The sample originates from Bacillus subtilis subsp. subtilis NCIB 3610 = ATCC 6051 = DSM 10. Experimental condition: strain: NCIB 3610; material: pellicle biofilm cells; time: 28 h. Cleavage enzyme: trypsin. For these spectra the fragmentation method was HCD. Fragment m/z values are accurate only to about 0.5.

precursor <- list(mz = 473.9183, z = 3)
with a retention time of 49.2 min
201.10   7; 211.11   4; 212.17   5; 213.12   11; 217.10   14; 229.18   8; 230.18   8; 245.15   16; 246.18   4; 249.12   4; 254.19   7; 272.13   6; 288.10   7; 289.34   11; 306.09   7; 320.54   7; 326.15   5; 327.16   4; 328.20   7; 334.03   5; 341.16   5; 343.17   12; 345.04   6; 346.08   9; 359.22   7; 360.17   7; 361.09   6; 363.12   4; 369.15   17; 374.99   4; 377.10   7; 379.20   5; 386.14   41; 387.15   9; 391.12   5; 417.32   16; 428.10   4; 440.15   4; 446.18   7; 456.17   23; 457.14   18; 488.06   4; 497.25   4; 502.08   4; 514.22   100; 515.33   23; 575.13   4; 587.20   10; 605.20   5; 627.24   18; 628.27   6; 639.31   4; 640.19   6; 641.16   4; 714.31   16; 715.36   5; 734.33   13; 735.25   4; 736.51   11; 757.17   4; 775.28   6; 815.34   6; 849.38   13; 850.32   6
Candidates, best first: {"LSAFWTSLGAPNR": 0.99}
Modified residues: none
Error: +1.7 ppm
Intensity explained: 46%
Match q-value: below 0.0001
Protein: Probable NADH-dependent butanol dehydrogenase 1 (yugJ, O05239)
Residues: 332-344
Taxon: Bacillus subtilis
Observed mass: 1418.733 Da
Order not shown by the fragments: L1-S2, F4-W5, P11-R13
Marked peaks:
ion	m/z
y5	514.22
y3	386.14
y5 iso1	515.33
y4	457.14
y6	627.24
y3-NH3	369.15
y7	714.31
b5-H2O	587.20
y3 iso1	387.15
b2	201.10
b7-H2O	775.28
b3	272.13
y8	815.34
y6 iso1	628.27
b5	605.20
y7 iso1	715.36
y4-NH3	440.15